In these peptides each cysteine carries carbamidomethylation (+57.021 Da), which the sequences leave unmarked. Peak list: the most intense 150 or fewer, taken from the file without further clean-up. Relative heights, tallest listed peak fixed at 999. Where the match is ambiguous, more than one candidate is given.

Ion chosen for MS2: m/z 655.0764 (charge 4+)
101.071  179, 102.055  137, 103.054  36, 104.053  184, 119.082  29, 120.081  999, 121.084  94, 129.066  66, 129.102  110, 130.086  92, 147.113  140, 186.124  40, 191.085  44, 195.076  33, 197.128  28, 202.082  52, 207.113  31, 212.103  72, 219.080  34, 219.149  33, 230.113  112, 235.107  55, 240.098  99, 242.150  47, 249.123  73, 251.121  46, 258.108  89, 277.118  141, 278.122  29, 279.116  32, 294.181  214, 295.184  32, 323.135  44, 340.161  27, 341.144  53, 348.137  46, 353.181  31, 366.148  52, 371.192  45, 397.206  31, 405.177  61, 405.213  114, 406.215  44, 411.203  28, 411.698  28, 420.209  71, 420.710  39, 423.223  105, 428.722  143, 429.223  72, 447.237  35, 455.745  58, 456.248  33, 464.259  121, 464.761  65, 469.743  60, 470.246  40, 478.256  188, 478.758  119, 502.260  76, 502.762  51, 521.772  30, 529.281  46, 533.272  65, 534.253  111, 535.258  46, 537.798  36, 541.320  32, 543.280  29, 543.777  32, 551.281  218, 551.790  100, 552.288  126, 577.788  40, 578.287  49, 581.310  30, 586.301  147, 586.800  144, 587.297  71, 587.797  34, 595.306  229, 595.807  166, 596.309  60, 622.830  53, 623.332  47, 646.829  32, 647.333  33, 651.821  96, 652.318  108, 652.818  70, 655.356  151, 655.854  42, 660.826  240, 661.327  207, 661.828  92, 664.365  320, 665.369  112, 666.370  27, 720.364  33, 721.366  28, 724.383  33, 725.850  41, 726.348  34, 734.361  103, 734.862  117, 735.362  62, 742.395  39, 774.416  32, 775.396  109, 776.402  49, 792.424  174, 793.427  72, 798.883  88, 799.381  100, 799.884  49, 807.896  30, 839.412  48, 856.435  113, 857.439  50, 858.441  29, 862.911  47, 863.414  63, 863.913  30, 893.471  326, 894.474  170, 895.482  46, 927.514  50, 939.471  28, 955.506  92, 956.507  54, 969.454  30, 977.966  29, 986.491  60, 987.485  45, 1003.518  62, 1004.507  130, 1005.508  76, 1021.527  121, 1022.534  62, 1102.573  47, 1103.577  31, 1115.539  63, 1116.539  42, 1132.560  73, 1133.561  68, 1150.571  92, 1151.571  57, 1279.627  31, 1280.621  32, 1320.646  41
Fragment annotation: 147.113: y1 +K | 294.181: y2 +F | 423.223: y3 +E | 551.281: y4 +Q | 664.365: y5 +I | 792.424: y6 +Q | 893.471: y7 +T | 447.237: y7²⁺ | 1021.527: y8 +Q | 1150.571: y9 +E | 541.320: b6 | 742.395: b8 +NS | 856.435: b9 +N | 428.722: b9²⁺ | 955.506: b10 +V | 478.256: b10²⁺ | 1102.573: b11 +F | 551.790: b11²⁺ | 595.306: b12²⁺ +S | 397.206: b12³⁺ | 1320.646: b13 +M | 660.826: b13²⁺ | 734.361: b14²⁺ +F | 798.883: b15²⁺ +E | 862.911: b16²⁺ +Q | 129.102: y1-H2O | 130.086: y1-NH3 | 405.213: y3-H2O | 533.272: y4-H2O | 534.253: y4-NH3 | 647.333: y5-NH3 | 774.416: y6-H2O | 775.396: y6-NH3 | 1003.518: y8-H2O | 1004.507: y8-NH3 | 502.260: y8-H2O²⁺ | 1132.560: y9-H2O | 1279.627: y10-H2O | 1280.621: y10-NH3 | 724.383: b8-H2O | 839.412: b9-NH3 | 420.209: b9-NH3²⁺ | 469.743: b10-NH3²⁺ | 543.280: b11-NH3²⁺ | 586.301: b12-H2O²⁺ | 651.821: b13-H2O²⁺ | 652.318: b13-NH3²⁺ | 725.850: b14-NH3²⁺ | 927.514: a10 | 129.066: internal-AG | 191.085: internal-SM-CO | 202.082: internal-NS | 207.113: internal-FS-CO | 212.103: internal-QT-H2O | 219.080: internal-SM | 230.113: internal-QT | 235.107: internal-FS | 240.098: internal-EQ-H2O | 242.150: internal-QI | 249.123: internal-FE-CO | 251.121: internal-MF-CO | 258.108: internal-EQ | 277.118: internal-FE | 279.116: internal-MF | 348.137: internal-FSM-H2O | 353.181: internal-IQE-H2O | 366.148: internal-FSM | 371.192: internal-IQE | 405.177: internal-FEQ | 101.071: imm(Q) | 102.055: imm(E) | 104.053: imm(M) | 120.081: imm(F) | 121.084: imm(F) M+1 | 278.122: internal-FE M+1 | 295.184: y2 M+1 | 406.215: y3-H2O M+1 | 420.710: b9-NH3²⁺ M+1 | 429.223: b9²⁺ M+1 | 470.246: b10-NH3²⁺ M+1 | 478.758: b10²⁺ M+1 | 502.762: y8-H2O²⁺ M+1 | 535.258: y4-NH3 M+1 | 543.777: b11-NH3²⁺ M+1 | 552.288: b11²⁺ M+1 | 586.800: b12-H2O²⁺ M+1 | 587.297: b12-H2O²⁺ M+2 | 587.797: b12-H2O²⁺ M+3 | 595.807: b12²⁺ M+1 | 596.309: b12²⁺ M+2 | 652.818: b13-NH3²⁺ M+1 | 661.327: b13²⁺ M+1 | 661.828: b13²⁺ M+2 | 665.369: y5 M+1 | 666.370: y5 M+2 | 726.348: b14-NH3²⁺ M+1 | 734.862: b14²⁺ M+1 | 735.362: b14²⁺ M+2 | 776.402: y6-NH3 M+1 | 793.427: y6 M+1 | 799.381: b15²⁺ M+1 | 799.884: b15²⁺ M+2 | 857.439: b9 M+1 | 858.441: b9 M+2 | 863.414: b16²⁺ M+1 | 863.913: b16²⁺ M+2 | 894.474: y7 M+1 | 895.482: y7 M+2 | 956.507: b10 M+1 | 1005.508: y8-NH3 M+1 | 1022.534: y8 M+1 | 1103.577: b11 M+1 | 1133.561: y9-H2O M+1 | 1151.571: y9 M+1
Potential peptides:
  KRAGGANSNVFSMFEQTQIQEFK [0.99]
Modified residues: none
Elemental formula: C114H177N33O36S
Theoretical neutral mass: 2616.2755 Da
Precursor error: +0.4 ppm
Explained intensity: 87%
Cleavages seen: 16 of 22
Taxon: Homo sapiens
Measured neutral mass: 2616.276 Da
Stretches of unproven order: K1-A6, N7-S8

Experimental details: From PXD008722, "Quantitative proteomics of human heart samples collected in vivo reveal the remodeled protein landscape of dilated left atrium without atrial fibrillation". The sample was prepared from Homo sapiens. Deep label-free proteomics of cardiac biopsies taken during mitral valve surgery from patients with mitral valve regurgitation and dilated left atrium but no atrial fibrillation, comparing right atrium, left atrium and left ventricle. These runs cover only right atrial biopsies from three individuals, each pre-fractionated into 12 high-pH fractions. Experimental condition: material: right atrium biopsy; clinical group: mitral valve regurgitation; fraction: 5. Digestion: trypsin. The fragmentation method was HCD, and the measurements were made on Q Exactive.